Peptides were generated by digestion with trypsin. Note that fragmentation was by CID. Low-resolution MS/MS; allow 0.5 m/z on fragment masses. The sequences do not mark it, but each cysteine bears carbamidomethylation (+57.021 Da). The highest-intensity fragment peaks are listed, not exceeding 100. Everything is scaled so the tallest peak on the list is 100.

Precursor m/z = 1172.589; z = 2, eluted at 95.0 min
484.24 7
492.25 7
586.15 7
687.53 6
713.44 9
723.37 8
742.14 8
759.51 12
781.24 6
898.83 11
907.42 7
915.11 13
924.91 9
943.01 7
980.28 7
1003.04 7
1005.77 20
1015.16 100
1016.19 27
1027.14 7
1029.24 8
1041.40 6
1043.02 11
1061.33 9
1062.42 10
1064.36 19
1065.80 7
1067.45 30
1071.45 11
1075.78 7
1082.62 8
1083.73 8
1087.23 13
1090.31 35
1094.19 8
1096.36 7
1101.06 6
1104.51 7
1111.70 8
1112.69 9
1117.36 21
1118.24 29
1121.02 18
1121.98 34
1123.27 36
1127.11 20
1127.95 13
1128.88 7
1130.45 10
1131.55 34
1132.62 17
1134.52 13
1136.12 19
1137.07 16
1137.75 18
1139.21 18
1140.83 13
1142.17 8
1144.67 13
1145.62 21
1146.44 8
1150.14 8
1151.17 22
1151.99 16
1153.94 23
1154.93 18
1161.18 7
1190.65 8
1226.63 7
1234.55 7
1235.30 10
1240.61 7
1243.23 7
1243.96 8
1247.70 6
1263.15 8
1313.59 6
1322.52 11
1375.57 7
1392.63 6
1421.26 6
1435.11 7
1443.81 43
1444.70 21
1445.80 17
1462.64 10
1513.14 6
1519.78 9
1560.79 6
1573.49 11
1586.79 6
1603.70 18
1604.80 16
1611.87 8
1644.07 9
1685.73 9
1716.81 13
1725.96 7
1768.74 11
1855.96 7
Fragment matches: y7 = 759.51 | y13 = 1443.81 | y14 +C = 1603.70 | y15 +L = 1716.81 | y18(2+) +PSQ = 1015.16 | b11 = 1226.63 | y14-NH3 = 1586.79 | b7-H2O = 723.37 | b9-H2O = 980.28 | b12-NH3 = 1322.52 | b17-NH3 = 1855.96 | y13-H2O(2+) or a7 = 713.44 | y13 13C = 1444.70 | y14 13C = 1604.80
First choice: EGEPSQLCPIDIFVSTVDPLK - 90%
Formula: C104H166N24O35S | Share of listed intensity explained: 21% | Cleavages seen: 6 of 20 | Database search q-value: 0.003 | Measured neutral mass: 2343.163 Da